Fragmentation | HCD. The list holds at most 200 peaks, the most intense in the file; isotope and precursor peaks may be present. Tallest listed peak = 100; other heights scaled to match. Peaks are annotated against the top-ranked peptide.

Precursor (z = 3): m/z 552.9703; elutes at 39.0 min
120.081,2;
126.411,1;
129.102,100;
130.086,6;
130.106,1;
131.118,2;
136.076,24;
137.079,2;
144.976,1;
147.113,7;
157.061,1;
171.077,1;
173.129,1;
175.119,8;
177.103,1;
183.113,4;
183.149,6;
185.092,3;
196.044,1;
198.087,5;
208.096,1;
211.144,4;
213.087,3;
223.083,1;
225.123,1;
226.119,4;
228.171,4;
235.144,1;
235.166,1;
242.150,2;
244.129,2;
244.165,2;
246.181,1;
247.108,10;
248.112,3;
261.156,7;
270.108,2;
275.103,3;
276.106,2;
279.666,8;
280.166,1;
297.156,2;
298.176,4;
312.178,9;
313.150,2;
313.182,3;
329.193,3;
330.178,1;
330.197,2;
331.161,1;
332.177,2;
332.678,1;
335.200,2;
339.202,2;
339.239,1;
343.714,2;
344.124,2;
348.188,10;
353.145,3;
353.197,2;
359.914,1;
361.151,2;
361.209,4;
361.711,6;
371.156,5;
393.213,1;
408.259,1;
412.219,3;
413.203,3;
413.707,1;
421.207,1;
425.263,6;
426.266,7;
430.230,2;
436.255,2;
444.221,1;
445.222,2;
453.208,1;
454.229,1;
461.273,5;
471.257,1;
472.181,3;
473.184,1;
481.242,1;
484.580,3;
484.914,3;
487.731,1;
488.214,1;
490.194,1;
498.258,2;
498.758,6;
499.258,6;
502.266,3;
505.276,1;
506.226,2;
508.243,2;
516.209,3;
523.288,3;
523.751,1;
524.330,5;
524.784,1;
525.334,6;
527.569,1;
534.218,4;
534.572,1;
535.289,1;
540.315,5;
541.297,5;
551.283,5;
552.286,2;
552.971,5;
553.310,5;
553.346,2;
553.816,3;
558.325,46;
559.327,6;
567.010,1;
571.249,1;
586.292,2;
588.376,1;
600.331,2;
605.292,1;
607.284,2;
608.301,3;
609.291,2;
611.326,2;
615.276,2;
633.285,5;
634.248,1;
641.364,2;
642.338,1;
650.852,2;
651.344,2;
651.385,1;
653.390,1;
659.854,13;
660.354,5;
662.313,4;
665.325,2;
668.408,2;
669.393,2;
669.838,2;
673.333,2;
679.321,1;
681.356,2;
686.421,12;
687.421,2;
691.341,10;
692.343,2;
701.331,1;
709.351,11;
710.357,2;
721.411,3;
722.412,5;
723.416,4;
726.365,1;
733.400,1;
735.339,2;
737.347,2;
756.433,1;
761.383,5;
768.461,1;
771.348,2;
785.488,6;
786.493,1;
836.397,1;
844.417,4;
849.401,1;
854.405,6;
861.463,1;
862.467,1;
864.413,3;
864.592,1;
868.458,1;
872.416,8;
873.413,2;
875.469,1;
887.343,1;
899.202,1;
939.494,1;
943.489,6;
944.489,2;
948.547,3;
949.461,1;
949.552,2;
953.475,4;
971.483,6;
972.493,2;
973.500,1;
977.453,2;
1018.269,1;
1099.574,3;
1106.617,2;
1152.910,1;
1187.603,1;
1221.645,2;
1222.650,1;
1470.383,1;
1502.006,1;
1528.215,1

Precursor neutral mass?
Using (m/z − 1.00728) × 3, the mass is 1655.889 Da.

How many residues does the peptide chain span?
Its length is 15 residues.

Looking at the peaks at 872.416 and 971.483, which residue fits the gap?
With a residue mass of 99.068, valine (V) matches the gap of 99.067.

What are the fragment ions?
147.11 is y1; 261.16 is y2; 348.19 is y3; 461.27 is y4; 558.33 is y5; 279.67 is y5++; 686.42 is y6; 343.71 is y6++; 785.49 is y7; 948.55 is y8; 1106.62 is y10; 1221.65 is y11; 611.33 is y11++; 659.85 is y12++; 339.20 is b3; 436.26 is b4; 551.28 is b5; 608.30 is b6; 709.35 is b7; 872.42 is b8; 971.48 is b9; 1099.57 is b10; 129.10 is y1-H2O; 130.09 is y1-NH3; 244.13 is y2-NH3; 330.18 is y3-H2O; 331.16 is y3-NH3; 540.32 is y5-H2O; 541.30 is y5-NH3; 668.41 is y6-H2O; 669.39 is y6-NH3; 335.20 is y6-NH3++; 768.46 is y7-NH3; 650.85 is y12-H2O++; 651.34 is y12-NH3++; 691.34 is b7-H2O; 854.41 is b8-H2O; 953.48 is b9-H2O; 183.11 is a2; 408.26 is a4; 523.29 is a5; 681.36 is a7; 844.42 is a8; 943.49 is a9; 552.97 is precursor+++; 183.15 is internal-PL-CO; 185.09 is internal-PD-CO; 211.14 is internal-PL; 213.09 is internal-PD; 228.17 is internal-VK; 270.11 is internal-PDG; 280.17 is internal-PLS-H2O; 298.18 is internal-PLS; 339.24 is internal-KPL; 371.16 is internal-PDGT; 412.22 is internal-PLSN; 421.21 is internal-GTYV; 534.22 is internal-PDGTY; 633.29 is internal-PDGTYV; 136.08 is imm. Y; 130.11 is y1-H2O M+1; 137.08 is imm. Y M+1; 552.29 is b5 M+1; 553.31 is precursor+++ M+1; 559.33 is y5 M+1; 660.35 is y12++ M+1; 687.42 is y6 M+1; 692.34 is b7-H2O M+1; 710.36 is b7 M+1; 786.49 is y7 M+1; 873.41 is b8 M+1; 944.49 is a9 M+1; 949.55 is y8 M+1; 972.49 is b9 M+1; 973.50 is b9 M+2; 1222.65 is y11 M+1

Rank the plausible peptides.
1. [Gln->pyro-Glu]-QVKPDGTYVKPLSNK	firm

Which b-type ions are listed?
b3, b4, b5, b6, b7, b8, b9 and b10.

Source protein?
Peroxisomal acyl-coenzyme A oxidase 1 (ACOX1, Q15067), residues 258 to 272.